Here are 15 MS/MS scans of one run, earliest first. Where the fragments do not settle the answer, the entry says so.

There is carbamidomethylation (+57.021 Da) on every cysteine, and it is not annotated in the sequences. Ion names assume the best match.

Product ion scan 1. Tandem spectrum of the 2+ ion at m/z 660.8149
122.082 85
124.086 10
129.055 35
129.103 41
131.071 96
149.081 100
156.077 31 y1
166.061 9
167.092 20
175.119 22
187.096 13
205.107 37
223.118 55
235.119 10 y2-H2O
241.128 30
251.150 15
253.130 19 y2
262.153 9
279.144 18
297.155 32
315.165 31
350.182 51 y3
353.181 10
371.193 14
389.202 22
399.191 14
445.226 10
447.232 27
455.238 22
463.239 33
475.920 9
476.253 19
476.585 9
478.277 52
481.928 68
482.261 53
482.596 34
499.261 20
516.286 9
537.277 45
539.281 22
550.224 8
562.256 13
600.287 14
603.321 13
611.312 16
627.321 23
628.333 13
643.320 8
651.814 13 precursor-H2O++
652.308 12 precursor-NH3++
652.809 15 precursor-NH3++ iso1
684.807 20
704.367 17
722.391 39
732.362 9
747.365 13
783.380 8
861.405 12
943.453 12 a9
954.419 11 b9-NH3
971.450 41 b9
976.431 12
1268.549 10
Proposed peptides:
* QQRGQGAMNPPH [fairly confident, 90%]
Monoisotopic mass: 1319.6153 Da
Explained intensity: 13%
Observed mass: 1319.615 Da

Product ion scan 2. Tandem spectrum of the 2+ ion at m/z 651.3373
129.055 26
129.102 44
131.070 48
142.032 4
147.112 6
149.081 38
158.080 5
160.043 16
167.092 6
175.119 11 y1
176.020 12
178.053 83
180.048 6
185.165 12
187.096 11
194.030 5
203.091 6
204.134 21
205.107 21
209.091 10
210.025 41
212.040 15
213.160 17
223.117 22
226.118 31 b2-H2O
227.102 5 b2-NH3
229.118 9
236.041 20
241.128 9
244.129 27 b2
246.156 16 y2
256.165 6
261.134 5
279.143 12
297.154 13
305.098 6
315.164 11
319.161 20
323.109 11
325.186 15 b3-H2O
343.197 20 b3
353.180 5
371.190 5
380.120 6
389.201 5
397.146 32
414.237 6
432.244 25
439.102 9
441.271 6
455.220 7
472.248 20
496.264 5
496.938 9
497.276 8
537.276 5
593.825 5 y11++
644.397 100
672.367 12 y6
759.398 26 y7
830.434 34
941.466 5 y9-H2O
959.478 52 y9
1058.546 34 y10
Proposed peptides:
* DKVEASSLPEAR [confident, 99%]
Monoisotopic mass: 1300.6623 Da
Explained intensity: 23%
Observed mass: 1300.660 Da

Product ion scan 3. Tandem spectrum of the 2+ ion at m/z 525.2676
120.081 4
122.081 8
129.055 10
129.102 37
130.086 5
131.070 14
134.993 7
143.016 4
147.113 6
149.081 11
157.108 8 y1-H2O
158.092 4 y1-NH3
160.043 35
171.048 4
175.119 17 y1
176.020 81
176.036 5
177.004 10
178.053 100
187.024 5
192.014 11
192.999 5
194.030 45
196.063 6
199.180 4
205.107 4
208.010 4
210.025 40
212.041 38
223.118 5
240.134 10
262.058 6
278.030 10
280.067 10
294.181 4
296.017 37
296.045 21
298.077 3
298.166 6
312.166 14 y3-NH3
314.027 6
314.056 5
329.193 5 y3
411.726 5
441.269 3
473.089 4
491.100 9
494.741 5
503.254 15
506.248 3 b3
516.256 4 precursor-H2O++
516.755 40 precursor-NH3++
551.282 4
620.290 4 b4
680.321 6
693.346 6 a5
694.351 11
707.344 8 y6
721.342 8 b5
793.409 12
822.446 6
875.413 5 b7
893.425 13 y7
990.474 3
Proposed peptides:
* RWYNTPGR [fairly confident, 90%]
Monoisotopic mass: 1048.5203 Da
Explained intensity: 17%
Observed mass: 1048.521 Da

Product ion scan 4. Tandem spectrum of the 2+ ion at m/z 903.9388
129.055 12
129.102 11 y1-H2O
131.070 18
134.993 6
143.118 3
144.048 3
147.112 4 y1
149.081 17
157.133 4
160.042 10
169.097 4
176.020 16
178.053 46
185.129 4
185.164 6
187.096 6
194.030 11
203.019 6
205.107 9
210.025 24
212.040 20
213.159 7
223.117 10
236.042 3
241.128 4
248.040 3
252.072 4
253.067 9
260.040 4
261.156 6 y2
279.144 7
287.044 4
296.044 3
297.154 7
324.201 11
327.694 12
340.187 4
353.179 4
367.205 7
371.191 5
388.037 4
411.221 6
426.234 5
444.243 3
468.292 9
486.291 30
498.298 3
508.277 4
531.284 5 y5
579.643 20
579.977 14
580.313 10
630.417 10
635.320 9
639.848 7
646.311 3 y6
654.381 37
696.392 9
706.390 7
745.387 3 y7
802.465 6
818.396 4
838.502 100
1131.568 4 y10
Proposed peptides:
* ATSSSELEEKVDGNVNK [fairly confident, 90%]
Monoisotopic mass: 1805.8643 Da
Explained intensity: 5%
Observed mass: 1805.863 Da

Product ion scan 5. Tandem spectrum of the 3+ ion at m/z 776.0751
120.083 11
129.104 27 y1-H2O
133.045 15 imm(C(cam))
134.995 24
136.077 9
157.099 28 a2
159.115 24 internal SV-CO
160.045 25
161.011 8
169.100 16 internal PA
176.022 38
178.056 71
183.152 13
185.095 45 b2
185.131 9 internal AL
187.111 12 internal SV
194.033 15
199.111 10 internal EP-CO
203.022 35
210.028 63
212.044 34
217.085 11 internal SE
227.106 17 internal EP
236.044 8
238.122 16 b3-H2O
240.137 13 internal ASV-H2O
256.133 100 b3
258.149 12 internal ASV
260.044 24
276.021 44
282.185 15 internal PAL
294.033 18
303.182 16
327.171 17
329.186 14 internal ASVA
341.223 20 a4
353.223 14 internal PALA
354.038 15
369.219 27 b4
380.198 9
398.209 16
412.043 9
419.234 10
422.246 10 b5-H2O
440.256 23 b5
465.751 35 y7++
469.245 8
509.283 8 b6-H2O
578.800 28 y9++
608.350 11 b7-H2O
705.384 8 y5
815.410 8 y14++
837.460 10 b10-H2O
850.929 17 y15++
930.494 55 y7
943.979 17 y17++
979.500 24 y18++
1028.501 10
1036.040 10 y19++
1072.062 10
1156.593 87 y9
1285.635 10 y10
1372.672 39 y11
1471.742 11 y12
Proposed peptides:
* SPALASVASAVSEPEPQCELRK [fairly confident, 90%]
Monoisotopic mass: 2325.1635 Da
Explained intensity: 61%
Observed mass: 2325.203 Da

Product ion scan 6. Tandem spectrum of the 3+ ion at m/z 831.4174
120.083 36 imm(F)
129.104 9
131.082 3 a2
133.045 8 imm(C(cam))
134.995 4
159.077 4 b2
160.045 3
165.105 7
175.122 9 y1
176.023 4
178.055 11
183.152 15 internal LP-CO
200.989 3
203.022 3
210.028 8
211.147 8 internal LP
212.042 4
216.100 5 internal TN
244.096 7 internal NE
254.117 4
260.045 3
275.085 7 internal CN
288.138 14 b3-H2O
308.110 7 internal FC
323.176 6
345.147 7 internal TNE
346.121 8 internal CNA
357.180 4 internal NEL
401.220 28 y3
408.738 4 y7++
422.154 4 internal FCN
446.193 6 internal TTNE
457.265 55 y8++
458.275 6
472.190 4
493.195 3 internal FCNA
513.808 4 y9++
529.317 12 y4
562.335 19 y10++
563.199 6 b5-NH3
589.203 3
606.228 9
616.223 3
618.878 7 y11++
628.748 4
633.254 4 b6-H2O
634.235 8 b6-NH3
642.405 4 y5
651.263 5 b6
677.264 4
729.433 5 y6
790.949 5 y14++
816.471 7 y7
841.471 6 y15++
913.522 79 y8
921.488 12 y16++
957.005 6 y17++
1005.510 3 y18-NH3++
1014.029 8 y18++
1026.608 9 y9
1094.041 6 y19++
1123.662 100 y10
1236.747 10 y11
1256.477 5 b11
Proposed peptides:
* GTFCNACTTNELPLPSSIKPER [fairly confident, 90%]
Monoisotopic mass: 2491.1835 Da
Explained intensity: 85%
Observed mass: 2491.230 Da

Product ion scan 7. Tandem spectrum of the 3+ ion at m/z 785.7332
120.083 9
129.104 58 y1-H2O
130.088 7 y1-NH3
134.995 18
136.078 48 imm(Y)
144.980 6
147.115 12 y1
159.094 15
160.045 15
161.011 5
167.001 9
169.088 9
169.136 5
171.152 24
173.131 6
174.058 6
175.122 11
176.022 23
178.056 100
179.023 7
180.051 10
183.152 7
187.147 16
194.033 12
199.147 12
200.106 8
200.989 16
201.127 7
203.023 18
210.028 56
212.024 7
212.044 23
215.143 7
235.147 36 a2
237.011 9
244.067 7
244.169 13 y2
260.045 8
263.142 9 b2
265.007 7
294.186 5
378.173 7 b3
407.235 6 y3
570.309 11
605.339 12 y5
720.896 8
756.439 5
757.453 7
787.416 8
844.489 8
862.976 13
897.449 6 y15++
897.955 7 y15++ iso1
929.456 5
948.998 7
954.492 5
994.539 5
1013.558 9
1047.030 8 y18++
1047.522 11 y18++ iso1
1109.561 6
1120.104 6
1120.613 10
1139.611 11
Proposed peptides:
* YVDAIDVCHQVLEAHPTYPK [fairly confident, 90%]
Monoisotopic mass: 2354.1365 Da
Explained intensity: 28%
Observed mass: 2354.178 Da

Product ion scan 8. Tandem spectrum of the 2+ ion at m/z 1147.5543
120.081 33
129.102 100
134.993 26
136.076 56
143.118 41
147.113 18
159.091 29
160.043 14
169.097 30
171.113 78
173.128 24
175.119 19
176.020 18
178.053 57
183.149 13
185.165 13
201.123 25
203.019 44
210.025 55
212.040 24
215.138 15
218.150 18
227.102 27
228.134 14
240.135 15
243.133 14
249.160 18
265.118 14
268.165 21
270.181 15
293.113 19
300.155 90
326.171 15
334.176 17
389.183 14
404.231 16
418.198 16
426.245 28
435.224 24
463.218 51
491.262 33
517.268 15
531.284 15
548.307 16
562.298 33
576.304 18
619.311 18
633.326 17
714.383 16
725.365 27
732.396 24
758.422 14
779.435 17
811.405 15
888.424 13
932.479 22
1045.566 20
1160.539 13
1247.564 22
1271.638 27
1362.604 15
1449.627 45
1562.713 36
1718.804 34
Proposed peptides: none found
Observed mass: 2293.094 Da

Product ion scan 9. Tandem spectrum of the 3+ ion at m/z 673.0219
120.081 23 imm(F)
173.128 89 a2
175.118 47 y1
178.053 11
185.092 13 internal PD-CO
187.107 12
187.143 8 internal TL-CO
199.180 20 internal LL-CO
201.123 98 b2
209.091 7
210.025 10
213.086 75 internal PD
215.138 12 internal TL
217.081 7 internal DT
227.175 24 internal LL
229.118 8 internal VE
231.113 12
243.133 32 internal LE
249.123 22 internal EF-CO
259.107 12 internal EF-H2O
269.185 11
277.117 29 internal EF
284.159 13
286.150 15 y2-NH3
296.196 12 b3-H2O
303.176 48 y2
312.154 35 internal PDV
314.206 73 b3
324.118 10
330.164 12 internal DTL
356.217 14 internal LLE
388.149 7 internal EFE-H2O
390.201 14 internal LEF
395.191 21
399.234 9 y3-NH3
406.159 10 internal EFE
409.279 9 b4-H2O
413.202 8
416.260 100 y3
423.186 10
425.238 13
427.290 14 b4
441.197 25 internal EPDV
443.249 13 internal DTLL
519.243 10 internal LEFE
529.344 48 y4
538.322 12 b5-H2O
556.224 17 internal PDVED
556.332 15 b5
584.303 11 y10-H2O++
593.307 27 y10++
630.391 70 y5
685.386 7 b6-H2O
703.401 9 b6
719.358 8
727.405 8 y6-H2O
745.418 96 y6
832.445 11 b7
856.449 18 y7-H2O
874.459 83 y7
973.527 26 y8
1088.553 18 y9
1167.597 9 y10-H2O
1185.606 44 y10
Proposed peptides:
* SLLLEFEPDVEDTLLQR [confident, 99%]
Monoisotopic mass: 2016.0415 Da
Explained intensity: 91%
Observed mass: 2016.044 Da

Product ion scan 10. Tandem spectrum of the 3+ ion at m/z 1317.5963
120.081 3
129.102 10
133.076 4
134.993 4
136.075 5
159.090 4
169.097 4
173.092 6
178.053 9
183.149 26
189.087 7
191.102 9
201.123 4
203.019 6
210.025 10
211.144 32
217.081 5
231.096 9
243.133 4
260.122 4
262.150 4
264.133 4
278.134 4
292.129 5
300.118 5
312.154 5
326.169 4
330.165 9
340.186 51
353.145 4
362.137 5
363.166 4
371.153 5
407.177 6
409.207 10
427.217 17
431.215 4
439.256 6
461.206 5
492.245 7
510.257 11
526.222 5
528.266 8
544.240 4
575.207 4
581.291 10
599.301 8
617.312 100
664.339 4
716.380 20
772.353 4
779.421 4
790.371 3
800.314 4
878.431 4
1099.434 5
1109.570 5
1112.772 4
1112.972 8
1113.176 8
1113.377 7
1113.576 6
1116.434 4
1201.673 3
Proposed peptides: unassigned
Observed mass: 3949.767 Da

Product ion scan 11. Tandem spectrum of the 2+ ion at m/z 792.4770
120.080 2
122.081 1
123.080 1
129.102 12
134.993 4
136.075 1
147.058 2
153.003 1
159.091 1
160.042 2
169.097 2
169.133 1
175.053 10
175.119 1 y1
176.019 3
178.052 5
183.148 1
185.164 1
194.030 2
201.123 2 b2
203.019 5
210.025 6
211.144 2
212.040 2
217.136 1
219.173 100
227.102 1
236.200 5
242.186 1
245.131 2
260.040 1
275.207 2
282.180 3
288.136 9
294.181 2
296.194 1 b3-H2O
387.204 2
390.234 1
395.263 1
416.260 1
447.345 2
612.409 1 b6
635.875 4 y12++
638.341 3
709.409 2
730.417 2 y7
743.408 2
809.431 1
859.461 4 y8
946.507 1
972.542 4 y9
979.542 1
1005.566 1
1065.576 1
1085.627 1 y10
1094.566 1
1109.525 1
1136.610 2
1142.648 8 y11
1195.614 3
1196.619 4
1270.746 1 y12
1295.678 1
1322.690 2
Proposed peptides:
* LSIKGLIESALNLGR [fairly confident, 90%]
Monoisotopic mass: 1582.9406 Da
Explained intensity: 12%
Observed mass: 1582.939 Da
Likely also present: NSKPEAGARPPAVPIMVNDPPVPALLWAQEVGHVLAGR, charge 5, m/z 791.63; its peaks: 416.26: y4; 709.41: y7; 1065.58: y10; 1136.61: y11; 1322.69: y12

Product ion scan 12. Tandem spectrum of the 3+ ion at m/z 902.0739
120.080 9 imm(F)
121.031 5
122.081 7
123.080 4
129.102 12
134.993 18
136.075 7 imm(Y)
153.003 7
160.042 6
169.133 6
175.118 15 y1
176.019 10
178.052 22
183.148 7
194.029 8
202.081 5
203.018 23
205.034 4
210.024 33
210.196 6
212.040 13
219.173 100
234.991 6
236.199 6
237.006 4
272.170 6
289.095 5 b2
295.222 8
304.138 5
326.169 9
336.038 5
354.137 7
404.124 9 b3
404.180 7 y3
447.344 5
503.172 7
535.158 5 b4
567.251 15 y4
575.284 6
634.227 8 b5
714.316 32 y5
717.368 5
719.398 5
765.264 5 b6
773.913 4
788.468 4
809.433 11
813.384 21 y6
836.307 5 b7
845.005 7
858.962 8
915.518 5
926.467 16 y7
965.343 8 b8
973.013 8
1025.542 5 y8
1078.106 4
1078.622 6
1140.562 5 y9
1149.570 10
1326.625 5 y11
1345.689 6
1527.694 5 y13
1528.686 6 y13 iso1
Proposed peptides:
* CQDMVMAELVNSGEDVLVFYNDR [confident, 99%]
Monoisotopic mass: 2703.1979 Da
Explained intensity: 30%
Observed mass: 2703.200 Da

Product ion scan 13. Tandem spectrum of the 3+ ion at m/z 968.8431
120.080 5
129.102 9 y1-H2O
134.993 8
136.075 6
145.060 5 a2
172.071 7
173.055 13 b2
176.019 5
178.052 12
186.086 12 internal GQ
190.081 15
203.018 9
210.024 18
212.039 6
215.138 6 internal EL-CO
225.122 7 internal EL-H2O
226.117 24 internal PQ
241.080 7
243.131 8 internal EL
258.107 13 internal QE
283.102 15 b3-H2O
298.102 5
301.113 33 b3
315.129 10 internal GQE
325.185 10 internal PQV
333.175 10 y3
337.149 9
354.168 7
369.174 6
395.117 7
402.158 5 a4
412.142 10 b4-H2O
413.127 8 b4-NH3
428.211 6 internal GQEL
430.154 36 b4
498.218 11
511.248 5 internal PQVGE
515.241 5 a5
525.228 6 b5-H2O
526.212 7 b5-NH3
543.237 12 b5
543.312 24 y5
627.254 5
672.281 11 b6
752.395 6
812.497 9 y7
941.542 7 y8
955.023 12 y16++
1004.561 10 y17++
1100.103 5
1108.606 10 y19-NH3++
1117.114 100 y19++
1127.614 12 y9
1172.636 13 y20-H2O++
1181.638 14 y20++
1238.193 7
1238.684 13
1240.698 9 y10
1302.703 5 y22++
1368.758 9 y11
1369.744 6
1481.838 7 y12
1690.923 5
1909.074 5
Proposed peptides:
* DGQELEPQVGEQLLQLWERLPLGEK [confident, 99%]
Monoisotopic mass: 2903.5029 Da
Explained intensity: 73%
Observed mass: 2903.507 Da

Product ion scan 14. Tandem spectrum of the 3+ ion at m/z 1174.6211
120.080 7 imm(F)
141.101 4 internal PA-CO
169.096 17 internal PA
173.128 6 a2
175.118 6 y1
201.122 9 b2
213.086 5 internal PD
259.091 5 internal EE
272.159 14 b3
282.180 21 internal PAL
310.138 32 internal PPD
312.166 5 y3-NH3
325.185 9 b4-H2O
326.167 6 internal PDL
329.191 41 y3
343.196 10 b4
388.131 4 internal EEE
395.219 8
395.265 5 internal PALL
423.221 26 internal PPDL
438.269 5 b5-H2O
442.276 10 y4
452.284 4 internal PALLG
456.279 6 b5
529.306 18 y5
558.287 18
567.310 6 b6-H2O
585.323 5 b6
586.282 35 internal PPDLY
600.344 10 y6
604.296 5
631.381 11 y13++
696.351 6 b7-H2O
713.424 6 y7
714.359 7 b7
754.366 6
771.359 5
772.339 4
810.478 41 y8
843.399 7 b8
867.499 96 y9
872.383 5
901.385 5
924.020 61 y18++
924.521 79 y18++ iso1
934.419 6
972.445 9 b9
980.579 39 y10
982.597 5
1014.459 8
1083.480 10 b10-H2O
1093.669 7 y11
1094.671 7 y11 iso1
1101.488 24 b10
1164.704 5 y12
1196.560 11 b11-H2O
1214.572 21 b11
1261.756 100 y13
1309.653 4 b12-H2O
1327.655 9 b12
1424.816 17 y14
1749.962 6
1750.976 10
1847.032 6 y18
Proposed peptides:
* SLAALEEEEELIFSNPPDLYPALLGPLASLPGR [confident, 99%]
Monoisotopic mass: 3520.8341 Da
Explained intensity: 91%
Observed mass: 3520.841 Da

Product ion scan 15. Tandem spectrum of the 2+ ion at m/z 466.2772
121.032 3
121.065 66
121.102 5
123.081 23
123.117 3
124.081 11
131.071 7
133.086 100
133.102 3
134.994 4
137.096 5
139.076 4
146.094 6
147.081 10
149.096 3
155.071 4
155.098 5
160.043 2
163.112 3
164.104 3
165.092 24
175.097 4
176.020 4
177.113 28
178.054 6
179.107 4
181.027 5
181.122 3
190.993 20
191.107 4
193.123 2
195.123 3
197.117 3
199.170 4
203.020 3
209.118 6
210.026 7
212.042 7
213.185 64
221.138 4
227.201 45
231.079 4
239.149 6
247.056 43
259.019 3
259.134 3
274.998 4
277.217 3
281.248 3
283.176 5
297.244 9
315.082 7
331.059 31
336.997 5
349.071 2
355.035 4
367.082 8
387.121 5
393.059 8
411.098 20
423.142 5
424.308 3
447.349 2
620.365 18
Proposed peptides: no peptide assigned
Observed mass: 930.540 Da

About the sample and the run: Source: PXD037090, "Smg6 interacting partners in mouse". The sample was obtained from Mus musculus. Sample details: material: testis lysate; treatment: immunoprecipitation with anti-SMG7. For digestion, trypsin was used. Fragment spectra were generated by HCD and measured on LTQ Orbitrap Elite.